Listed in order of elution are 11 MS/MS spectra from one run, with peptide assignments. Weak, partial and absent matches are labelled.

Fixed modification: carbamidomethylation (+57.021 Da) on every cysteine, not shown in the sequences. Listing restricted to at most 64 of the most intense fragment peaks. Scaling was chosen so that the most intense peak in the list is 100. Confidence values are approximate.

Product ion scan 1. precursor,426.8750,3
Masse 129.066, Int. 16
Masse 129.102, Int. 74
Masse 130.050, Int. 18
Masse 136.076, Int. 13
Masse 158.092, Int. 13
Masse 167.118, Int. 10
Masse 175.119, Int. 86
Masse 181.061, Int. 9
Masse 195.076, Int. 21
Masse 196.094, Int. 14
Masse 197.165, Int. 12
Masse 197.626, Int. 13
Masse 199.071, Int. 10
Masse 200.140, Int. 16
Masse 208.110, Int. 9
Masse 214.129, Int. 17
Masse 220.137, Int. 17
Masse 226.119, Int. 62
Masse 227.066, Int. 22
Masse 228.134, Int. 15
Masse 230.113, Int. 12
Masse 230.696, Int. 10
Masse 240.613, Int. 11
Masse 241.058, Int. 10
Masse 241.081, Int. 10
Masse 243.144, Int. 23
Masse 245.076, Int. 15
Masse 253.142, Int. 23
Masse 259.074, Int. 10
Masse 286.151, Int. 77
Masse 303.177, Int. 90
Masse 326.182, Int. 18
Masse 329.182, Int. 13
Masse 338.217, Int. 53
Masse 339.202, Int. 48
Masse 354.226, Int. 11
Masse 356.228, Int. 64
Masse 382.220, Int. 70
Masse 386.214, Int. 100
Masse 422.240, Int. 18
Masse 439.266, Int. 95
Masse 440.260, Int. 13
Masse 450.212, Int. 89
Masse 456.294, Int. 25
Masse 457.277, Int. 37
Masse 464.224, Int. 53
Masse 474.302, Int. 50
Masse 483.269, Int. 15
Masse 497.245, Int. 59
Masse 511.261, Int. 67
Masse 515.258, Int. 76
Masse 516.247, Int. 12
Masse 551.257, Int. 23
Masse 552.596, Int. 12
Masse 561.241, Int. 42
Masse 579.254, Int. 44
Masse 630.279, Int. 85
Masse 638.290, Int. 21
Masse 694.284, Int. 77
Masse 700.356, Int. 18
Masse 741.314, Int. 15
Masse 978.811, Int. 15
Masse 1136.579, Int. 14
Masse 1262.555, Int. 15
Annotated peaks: y1 (175.119); y2 (303.177); y3 (450.212); y4 (579.254); y5 (694.284); b2 (243.144); b3 (356.228); b4 (457.277); b6 (700.356); y1-NH3 (158.092); y2-NH3 (286.151); y3-CH4SO (386.214); y4-CH4SO (515.258); y4-H2O (561.241); y5-CH4SO (630.279); b2-NH3 (226.119); b3-H2O (338.217); b3-NH3 (339.202); b4-H2O (439.266); b4-H2O 2+ (220.137); internal NL-CO (200.140); internal DE-H2O (227.066); internal NL (228.134); internal TQ (230.113); internal DE (245.076); internal NLT (329.182)
Putative peptide: KNLTQDEM[Oxidation]QR
Probability correct: 0.99
Error: -0.2 ppm
Matched intensity: 61%
Backbone bonds with an ion: 8 of 9
Protein match: Eukaryotic translation initiation factor 3 subunit A (EIF3A, Q14152)
Order not fixed by the main ion series: K1-N2

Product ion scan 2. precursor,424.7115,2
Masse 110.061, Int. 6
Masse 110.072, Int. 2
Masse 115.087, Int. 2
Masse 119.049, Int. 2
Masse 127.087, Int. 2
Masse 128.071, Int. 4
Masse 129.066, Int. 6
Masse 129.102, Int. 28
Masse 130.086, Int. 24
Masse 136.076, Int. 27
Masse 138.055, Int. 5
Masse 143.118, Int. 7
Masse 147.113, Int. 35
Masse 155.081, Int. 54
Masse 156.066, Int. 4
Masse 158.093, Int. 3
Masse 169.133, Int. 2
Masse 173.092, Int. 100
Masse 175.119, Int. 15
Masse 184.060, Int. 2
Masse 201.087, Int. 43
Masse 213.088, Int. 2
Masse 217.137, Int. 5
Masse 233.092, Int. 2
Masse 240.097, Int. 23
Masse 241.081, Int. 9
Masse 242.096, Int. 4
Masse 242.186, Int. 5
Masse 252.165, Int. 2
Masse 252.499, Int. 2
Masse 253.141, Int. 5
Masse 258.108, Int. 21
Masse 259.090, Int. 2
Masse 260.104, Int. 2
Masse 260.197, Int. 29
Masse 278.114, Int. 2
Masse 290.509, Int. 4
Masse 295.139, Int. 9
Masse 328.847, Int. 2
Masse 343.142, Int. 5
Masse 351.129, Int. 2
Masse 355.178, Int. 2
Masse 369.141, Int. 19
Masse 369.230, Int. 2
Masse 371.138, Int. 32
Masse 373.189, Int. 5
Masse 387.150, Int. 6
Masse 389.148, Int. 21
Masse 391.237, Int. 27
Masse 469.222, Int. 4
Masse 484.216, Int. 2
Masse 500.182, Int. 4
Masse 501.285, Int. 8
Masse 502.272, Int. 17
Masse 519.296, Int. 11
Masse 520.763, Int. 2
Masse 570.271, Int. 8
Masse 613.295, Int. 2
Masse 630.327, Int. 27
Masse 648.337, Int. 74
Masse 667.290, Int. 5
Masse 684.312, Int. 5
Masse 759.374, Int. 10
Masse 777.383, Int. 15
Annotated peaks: y1 (147.113); y2 (260.197); y3 (391.237); y4 (519.296); y5 (648.337); y6 (777.383); b2 (201.087); y1-H2O (129.102); y1-NH3 (130.086); y2-H2O (242.186); y4-H2O (501.285); y4-NH3 (502.272); y5-H2O (630.327); y6-H2O (759.374); a2 (173.092); internal EQ-H2O (240.097); internal EE-H2O (241.081); internal EQ (258.108); internal EE (259.090); internal QM (260.104); internal EEQ-H2O (369.141); internal EQM-H2O (371.138); internal QML (373.189); internal EEQ (387.150); internal EQM (389.148)
Putative peptide: AEEQMLK
Probability correct: 0.99
Error: -3.0 ppm
Matched intensity: 72%
Backbone bonds with an ion: 6 of 6
Protein match: Eukaryotic translation initiation factor 3 subunit A (EIF3A, Q14152)
Order not fixed by the main ion series: none

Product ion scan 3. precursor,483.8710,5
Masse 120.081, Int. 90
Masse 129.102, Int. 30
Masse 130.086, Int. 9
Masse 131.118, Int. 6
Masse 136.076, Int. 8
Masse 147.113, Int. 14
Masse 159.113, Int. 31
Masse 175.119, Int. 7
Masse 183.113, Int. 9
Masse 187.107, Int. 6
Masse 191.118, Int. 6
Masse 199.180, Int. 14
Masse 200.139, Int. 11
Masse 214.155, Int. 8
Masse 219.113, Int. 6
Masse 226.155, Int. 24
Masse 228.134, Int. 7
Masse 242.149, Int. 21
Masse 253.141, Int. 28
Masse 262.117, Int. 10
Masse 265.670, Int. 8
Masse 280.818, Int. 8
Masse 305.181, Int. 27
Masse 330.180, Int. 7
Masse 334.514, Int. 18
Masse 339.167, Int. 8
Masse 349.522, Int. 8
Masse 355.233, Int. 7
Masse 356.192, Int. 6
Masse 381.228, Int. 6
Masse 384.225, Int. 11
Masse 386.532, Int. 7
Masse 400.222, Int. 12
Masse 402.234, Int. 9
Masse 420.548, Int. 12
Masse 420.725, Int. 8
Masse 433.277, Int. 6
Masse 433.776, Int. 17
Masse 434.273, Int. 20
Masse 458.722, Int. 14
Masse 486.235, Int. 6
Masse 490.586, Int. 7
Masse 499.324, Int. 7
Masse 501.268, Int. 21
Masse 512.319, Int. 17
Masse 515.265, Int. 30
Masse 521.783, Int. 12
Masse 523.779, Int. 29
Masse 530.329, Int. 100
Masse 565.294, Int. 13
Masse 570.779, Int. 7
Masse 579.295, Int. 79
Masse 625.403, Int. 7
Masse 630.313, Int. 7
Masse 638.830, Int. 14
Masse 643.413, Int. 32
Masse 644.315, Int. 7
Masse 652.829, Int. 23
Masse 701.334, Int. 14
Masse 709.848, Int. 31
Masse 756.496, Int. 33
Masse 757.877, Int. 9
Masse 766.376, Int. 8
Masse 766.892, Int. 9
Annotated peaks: y1 (147.113); y3 (305.181); y4 (433.277); y5 (530.329); y5 2+ (265.670); y6 (643.413); y7 (756.496); y9 2+ (499.324); b7 2+ (458.722); b9 2+ (579.295); b9 3+ (386.532); b10 2+ (652.829); b11 2+ (709.848); y1-H2O (129.102); y1-NH3 (130.086); y2-H2O (200.139); y5-H2O (512.319); y6-H2O (625.403); y8-H2O 2+ (433.776); y8-NH3 2+ (434.273); b9-NH3 2+ (570.779); b10-NH3 2+ (644.315); b11-NH3 2+ (701.334); b12-NH3 2+ (757.877); internal LQ-CO (214.155); internal PK (226.155); internal NL (228.134); internal LQ (242.149); internal FN (262.117); internal LQI (355.233); internal NLQ (356.192); internal PKSA (384.225); imm. F (120.081)
Putative peptide: DKDRRNMLQFNLQILPKSAK
Probability correct: 0.99
Error: -1.2 ppm
Matched intensity: 66%
Backbone bonds with an ion: 10 of 19
Protein match: Eukaryotic translation initiation factor 3 subunit D (EIF3D, O15371)
Order not fixed by the main ion series: D1-M7, L8-Q9, L12-Q13, S18-A19

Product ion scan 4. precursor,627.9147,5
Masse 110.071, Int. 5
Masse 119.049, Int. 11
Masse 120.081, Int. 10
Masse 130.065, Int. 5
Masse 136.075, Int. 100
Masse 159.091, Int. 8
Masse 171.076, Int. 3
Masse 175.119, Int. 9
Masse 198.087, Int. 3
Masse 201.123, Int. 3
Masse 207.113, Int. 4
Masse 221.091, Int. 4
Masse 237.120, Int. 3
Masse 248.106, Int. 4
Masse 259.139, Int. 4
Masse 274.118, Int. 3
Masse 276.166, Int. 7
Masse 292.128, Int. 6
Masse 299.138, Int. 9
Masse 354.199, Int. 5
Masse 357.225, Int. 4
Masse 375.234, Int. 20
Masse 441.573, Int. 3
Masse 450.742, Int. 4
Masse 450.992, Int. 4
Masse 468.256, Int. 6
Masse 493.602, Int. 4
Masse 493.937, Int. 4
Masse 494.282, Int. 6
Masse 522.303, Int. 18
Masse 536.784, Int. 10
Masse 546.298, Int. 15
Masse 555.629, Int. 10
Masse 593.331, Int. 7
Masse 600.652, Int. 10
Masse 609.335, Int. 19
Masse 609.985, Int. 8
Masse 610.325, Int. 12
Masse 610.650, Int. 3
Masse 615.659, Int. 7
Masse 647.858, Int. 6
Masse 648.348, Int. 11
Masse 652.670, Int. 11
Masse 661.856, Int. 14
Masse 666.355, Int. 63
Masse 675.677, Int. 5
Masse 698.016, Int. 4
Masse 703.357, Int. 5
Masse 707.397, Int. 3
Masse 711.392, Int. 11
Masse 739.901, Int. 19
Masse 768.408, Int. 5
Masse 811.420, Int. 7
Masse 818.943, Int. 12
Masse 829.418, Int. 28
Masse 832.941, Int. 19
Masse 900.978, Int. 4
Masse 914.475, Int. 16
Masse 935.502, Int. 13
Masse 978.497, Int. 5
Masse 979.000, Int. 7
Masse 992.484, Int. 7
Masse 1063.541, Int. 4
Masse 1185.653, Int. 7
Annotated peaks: y1 (175.119); y2 (276.166); y3 (375.234); y4 (522.303); y5 (609.335); y6 (666.355); y7 (829.418); y8 (992.484); b2 (201.123); b3 (357.225); b4 (494.282); b6 (707.397); b6 2+ (354.199); b8 (935.502); b8 2+ (468.256); b9 2+ (536.784); b10 (1185.653); b10 2+ (593.331); b11 2+ (661.856); b11 3+ (441.573); b12 2+ (711.392); b13 2+ (739.901); b13 3+ (493.602); b14 2+ (832.941); b14 3+ (555.629); b15 2+ (914.475); b15 3+ (609.985); b16 2+ (978.497); b16 3+ (652.670); y2-NH3 (259.139); y6-H2O (648.348); b18-H2O 2+ (1063.541); internal YG (221.091); internal YQ (292.128); imm. H (110.071); imm. F (120.081); imm. Y (136.075); imm. W (159.091); b13 3+ isotope (493.937); b16 2+ isotope (979.000)
Putative peptide: SLRHVNIDHLHVGWYQSTYYGSFVTR
Probability correct: 0.99
Error: -3.3 ppm
Matched intensity: 77%
Backbone bonds with an ion: 21 of 25
Protein match: Eukaryotic translation initiation factor 3 subunit H (EIF3H, O15372)
Order not fixed by the main ion series: S1-L2, V5-N6, I7-D8, S17-T18

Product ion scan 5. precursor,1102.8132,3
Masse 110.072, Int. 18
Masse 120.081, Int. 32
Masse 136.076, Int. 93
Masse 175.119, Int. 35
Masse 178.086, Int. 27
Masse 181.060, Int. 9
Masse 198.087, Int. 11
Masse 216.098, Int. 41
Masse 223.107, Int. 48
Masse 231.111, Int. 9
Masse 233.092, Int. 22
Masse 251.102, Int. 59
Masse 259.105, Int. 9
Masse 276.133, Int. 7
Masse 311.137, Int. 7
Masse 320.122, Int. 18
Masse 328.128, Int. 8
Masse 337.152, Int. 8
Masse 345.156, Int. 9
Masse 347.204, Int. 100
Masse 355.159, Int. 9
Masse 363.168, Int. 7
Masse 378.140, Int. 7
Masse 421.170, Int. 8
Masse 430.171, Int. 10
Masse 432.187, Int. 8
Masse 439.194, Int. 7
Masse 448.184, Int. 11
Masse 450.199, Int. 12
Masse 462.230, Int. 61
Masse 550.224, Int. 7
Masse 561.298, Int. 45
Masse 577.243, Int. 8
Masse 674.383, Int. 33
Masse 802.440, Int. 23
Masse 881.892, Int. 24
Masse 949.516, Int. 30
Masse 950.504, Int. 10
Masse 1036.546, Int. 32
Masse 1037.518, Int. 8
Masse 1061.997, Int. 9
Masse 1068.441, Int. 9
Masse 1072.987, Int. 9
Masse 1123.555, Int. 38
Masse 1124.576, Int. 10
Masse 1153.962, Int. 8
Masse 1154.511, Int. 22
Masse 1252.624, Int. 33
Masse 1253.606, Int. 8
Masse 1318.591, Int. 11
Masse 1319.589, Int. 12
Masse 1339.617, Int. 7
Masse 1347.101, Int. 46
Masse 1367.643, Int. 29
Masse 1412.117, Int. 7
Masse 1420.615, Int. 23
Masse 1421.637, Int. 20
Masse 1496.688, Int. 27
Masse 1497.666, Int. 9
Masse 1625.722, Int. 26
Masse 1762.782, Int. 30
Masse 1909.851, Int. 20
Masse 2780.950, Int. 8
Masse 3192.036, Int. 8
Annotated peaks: y1 (175.119); y3 (347.204); y4 (462.230); y5 (561.298); y6 (674.383); y7 (802.440); y8 (949.516); y9 (1036.546); y10 (1123.555); y11 (1252.624); y12 (1367.643); y13 (1496.688); y14 (1625.722); y15 (1762.782); y15 2+ (881.892); y16 (1909.851); y23 2+ (1318.591); y24 2+ (1347.101); y25 2+ (1420.615); b2 (251.102); y25-NH3 2+ (1412.117); b2-H2O (233.092); b3-H2O (320.122); b4-H2O (448.184); a2 (223.107); internal SQ-H2O (198.087); internal SQ (216.098); internal GGGS (259.105); internal QF (276.133); internal YF (311.137); internal SQF-H2O (345.156); internal SQF (363.168); internal SSQF (450.199); internal YFHE (577.243); imm. H (110.072); imm. F (120.081); imm. Y (136.076)
Putative peptide: YSSQFGGGSQYAYFHEEDESSFQLVDTAR isolated at M+1
Probability correct: 0.90
Matched intensity: 80%
Backbone bonds with an ion: 19 of 28
Protein match: Eukaryotic translation initiation factor 3 subunit D (EIF3D, O15371)
Order not fixed by the main ion series: Y1-S2, S3-Q4, G7-Y13, T27-A28

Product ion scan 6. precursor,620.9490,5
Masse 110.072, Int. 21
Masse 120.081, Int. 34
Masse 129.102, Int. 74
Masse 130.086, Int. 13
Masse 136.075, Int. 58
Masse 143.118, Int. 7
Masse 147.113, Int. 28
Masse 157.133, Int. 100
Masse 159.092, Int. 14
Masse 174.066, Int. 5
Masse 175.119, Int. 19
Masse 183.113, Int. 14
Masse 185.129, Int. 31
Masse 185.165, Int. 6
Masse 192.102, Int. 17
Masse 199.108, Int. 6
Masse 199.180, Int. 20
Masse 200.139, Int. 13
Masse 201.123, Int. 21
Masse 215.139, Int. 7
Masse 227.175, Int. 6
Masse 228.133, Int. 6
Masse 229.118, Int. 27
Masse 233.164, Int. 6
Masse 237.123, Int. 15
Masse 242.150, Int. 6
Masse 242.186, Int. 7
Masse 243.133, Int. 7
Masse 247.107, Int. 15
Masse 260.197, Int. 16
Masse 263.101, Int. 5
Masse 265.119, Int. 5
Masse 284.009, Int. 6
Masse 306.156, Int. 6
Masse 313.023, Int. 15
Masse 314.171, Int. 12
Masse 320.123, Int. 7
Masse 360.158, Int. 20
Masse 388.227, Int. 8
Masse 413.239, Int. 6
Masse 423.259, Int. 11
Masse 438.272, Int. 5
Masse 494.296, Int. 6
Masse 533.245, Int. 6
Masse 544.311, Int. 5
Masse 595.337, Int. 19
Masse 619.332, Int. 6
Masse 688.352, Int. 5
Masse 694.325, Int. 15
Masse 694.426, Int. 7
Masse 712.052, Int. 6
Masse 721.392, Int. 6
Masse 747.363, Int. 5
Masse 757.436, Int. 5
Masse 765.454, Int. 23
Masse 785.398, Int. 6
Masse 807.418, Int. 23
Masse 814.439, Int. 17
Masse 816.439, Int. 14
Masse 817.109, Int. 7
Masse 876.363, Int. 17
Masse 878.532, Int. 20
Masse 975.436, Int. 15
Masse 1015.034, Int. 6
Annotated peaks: y1 (147.113); y2 (260.197); y3 (423.259); y4 (494.296); y7 (765.454); y8 (878.532); b2 (185.129); b3 (314.171); b4 (413.239); y1-H2O (129.102); y1-NH3 (130.086); y2-H2O (242.186); a2 (157.133); internal PAH (306.156); imm. H (110.072); imm. Y (136.075)
Putative peptide: ALEVIKPAHILQEKEEQHQLAVTAYLK isolated at M+1
Probability correct: 0.85
Matched intensity: 45%
Backbone bonds with an ion: 9 of 26
Protein match: Eukaryotic translation initiation factor 3 subunit A (EIF3A, Q14152)
Order not fixed by the main ion series: A1-L2, I5-Q19, A21-T23

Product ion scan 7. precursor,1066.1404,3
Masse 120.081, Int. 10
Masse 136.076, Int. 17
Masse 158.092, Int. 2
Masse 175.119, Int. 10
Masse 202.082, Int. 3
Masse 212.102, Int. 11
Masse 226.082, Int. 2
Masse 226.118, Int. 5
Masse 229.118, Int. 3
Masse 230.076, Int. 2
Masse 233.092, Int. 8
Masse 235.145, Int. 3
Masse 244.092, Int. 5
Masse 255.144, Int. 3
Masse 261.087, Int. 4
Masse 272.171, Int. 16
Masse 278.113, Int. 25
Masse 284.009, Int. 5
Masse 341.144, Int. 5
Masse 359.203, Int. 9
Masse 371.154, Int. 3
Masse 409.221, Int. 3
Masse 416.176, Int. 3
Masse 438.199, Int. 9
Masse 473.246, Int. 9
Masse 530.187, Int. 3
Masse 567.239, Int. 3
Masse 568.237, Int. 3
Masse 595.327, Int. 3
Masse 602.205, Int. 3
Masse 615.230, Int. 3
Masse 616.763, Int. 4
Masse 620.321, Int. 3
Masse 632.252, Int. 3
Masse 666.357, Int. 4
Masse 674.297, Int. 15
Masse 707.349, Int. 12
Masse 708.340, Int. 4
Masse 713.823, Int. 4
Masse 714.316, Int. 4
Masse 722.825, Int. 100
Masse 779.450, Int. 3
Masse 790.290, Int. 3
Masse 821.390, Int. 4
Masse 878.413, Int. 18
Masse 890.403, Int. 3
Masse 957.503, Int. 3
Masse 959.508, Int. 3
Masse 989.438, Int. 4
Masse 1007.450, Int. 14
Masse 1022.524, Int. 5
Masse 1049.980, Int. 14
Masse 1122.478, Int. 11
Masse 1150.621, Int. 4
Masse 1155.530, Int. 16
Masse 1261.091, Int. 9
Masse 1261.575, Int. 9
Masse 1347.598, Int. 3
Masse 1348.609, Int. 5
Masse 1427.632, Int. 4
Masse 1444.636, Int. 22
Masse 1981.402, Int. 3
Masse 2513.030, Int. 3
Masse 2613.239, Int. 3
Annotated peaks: y1 (175.119); y2 (272.171); y3 (359.203); y4 (473.246); y5 (620.321); y6 (707.349); y7 (821.390); y8 (878.413); y9 (1007.450); y10 (1122.478); y12 (1347.598); y12 2+ (674.297); y13 (1444.636); y13 2+ (722.825); b2 (230.076); y1-NH3 (158.092); y2-NH3 (255.144); y9-H2O (989.438); y11-H2O 2+ (616.763); y13-NH3 (1427.632); y13-H2O 2+ (713.823); y13-NH3 2+ (714.316); b7-NH3 (790.290); a2 (202.082); internal NE-H2O (226.082); internal PQ (226.118); internal DL (229.118); internal NE (244.092); internal NEP (341.144); internal ETAN (416.176); internal NEPP (438.199); internal PPQDE (567.239); imm. F (120.081); internal PPQDE isotope (568.237); y12 isotope (1348.609)
Putative peptide: DNSDFDLLTVSETANEPPQDEGNSFNSPR isolated at M+1
Probability correct: 0.90
Matched intensity: 65%
Backbone bonds with an ion: 13 of 28
Protein match: Eukaryotic translation initiation factor 3 subunit D (EIF3D, O15371)
Order not fixed by the main ion series: D1-N2, S3-E16, P18-Q19

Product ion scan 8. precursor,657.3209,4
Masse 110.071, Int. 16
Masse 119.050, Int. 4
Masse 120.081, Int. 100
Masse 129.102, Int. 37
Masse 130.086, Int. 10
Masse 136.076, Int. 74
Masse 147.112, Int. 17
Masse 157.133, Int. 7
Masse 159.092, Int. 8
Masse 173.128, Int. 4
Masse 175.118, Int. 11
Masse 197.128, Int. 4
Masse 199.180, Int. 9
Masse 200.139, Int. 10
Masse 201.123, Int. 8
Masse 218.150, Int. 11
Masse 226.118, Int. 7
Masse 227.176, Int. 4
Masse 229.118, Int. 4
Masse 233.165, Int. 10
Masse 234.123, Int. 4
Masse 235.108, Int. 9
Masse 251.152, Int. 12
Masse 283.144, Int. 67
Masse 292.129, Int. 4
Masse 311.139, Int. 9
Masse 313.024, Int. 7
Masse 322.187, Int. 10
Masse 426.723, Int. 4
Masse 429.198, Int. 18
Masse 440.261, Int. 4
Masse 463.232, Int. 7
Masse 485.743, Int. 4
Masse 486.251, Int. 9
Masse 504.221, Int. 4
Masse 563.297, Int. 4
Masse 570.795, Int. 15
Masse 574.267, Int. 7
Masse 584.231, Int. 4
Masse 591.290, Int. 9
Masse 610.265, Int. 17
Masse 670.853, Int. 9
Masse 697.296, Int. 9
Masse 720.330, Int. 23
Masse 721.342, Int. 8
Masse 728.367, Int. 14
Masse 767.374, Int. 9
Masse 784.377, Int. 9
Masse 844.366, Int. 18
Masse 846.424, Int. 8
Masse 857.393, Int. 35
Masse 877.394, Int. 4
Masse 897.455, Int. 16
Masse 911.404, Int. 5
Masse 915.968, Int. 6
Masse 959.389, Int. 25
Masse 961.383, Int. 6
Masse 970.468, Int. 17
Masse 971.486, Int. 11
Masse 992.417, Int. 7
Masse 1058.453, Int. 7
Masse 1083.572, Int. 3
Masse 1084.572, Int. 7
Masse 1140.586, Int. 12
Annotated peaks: y1 (147.112); y2 (218.150); y4 (463.232); y5 (591.290); y6 (720.330); y7 (857.393); y7 2+ (429.198); y8 (970.468); y8 2+ (485.743); y9 (1083.572); y10 (1140.586); y10 2+ (570.795); y12 2+ (670.853); y13 2+ (728.367); y16 2+ (915.968); b2 (311.139); b8 (1058.453); y1-H2O (129.102); y1-NH3 (130.086); y2-H2O (200.139); y2-NH3 (201.123); y5-NH3 (574.267); y17-NH3 2+ (971.486); a2 (283.144); internal LL-CO (199.180); internal LL (227.176); internal ID (229.118); internal LH (251.152); internal YQ (292.129); imm. H (110.071); imm. F (120.081); imm. Y (136.076)
Putative peptide: FYQN[Deamidated]NKDFIDSLGLLHEQNMAK
Probability correct: 0.40
Alternatives: FYQNN[Deamidated]KDFIDSLGLLHEQNMAK, probability 0.35; FYQ[Deamidated]NNKDFIDSLGLLHEQNMAK, probability 0.20
Protein match: Eukaryotic translation initiation factor 3 subunit M (EIF3M, Q7L2H7)

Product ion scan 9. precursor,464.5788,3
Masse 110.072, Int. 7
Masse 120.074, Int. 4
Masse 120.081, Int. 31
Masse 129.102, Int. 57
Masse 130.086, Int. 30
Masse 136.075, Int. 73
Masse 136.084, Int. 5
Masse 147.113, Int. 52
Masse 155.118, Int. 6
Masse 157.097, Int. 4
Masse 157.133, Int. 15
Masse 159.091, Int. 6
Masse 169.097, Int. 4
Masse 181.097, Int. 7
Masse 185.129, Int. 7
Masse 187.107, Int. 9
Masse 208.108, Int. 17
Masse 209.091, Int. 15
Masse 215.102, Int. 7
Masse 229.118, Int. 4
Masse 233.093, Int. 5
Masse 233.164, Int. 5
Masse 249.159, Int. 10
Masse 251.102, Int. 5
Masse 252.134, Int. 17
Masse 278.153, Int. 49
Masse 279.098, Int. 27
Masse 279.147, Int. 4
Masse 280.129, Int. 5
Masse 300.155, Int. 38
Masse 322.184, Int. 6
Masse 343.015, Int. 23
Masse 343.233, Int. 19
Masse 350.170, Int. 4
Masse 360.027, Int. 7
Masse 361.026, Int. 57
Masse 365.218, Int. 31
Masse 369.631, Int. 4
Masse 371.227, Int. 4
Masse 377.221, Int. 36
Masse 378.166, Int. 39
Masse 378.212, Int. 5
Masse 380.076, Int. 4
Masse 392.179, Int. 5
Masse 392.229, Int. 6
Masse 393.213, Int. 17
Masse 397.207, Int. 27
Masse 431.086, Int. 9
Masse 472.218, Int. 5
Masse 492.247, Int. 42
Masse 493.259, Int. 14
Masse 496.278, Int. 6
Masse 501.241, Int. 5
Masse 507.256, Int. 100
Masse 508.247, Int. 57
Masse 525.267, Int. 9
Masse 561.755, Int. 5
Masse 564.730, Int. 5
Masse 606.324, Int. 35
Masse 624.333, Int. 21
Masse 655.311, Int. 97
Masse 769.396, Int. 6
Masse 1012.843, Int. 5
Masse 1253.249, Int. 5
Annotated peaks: y1 (147.113); y2 (278.153); y3 (377.221); y4 (492.247); y5 (655.311); b5 (525.267); b6 (624.333); y1-H2O (129.102); y1-NH3 (130.086); b2-H2O (208.108); b2-NH3 (209.091); b3-H2O (279.147); b3-NH3 (280.129); b4-H2O (392.229); b4-NH3 (393.213); b5-H2O (507.256); b6-H2O (606.324); internal AL-CO (157.133); internal PA (169.097); internal AL (185.129); internal DV-CO (187.107); internal DV (215.102); internal LD (229.118); internal YD-CO (251.102); internal YD (279.098); internal ALD (300.155); internal YDV (378.166); internal LYD (392.179); internal PALD (397.207); internal PALDV (496.278); imm. Y (136.075)
Putative peptide: QPALDVLYDVMK
Probability correct: 0.99
Error: -1.5 ppm
Matched intensity: 69%
Backbone bonds with an ion: 7 of 11
Protein match: Eukaryotic translation initiation factor 3 subunit A (EIF3A, Q14152)
Order not fixed by the main ion series: Q1-D5

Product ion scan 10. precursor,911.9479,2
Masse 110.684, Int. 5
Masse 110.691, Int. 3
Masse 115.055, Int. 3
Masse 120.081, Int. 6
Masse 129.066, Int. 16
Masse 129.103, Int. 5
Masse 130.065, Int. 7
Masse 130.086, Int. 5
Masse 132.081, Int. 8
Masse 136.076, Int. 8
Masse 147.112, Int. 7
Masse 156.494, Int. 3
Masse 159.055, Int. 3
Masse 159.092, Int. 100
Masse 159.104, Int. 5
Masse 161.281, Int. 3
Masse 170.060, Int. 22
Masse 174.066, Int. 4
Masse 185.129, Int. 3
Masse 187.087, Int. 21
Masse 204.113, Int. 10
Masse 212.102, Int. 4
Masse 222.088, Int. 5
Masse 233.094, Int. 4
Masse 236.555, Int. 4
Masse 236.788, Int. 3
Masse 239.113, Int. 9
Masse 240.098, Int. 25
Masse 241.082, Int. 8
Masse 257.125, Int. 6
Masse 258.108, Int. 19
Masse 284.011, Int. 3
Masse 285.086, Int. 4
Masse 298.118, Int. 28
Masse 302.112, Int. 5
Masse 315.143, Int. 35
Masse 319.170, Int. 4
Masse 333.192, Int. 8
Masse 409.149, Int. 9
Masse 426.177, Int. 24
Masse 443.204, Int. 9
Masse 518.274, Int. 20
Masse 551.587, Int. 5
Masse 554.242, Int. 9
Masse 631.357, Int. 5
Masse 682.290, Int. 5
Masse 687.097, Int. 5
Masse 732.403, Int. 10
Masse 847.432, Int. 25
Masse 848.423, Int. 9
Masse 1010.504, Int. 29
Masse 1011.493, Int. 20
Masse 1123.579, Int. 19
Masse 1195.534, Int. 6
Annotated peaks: y1 (147.112); y2 (333.192); y4 (518.274); y5 (631.357); y6 (732.403); y7 (847.432); y8 (1010.504); y9 (1123.579); b2 (257.125); b3 (443.204); y1-H2O (129.103); y1-NH3 (130.086); b2-H2O (239.113); b2-NH3 (240.098); b3-NH3 (426.177); b4-NH3 (554.242); b5-NH3 (682.290); internal QW (315.143); imm. Y (136.076); imm. W (159.092)
Putative peptide: QQWQQLYDTLNAWK isolated at M+1
Probability correct: 0.90
Matched intensity: 58%
Backbone bonds with an ion: 10 of 13
Protein match: Eukaryotic translation initiation factor 3 subunit M (EIF3M, Q7L2H7)
Order not fixed by the main ion series: N11-A12

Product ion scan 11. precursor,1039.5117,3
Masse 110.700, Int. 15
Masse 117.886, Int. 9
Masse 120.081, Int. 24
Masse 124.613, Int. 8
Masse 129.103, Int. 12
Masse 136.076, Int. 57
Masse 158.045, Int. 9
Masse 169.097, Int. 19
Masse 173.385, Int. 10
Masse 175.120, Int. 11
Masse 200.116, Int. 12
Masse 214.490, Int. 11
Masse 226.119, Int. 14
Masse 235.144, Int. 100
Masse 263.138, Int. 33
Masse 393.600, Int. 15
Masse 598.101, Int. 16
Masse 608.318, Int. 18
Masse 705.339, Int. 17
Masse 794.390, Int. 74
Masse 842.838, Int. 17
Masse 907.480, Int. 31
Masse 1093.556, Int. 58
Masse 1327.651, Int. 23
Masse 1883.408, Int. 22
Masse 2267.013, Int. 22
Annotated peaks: y1 (175.120); y5 (608.318); y6 (794.390); y7 (907.480); y8 (1093.556); y10 (1327.651); b2 (263.138); a2 (235.144); imm. F (120.081); imm. Y (136.076)
Putative peptide: YVVTSVSWWSHKVDNAYWLWTFQGR isolated at M+1
Probability correct: 0.90
Matched intensity: 65%
Backbone bonds with an ion: 7 of 24
Protein match: Eukaryotic translation initiation factor 3 subunit B (EIF3B, P55884)
Order not fixed by the main ion series: Y1-V2, V3-N15, A16-Y17, T21-G24

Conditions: Source species: Homo sapiens. The digesting enzyme was trypsin. Tandem mass spectra were obtained by HCD.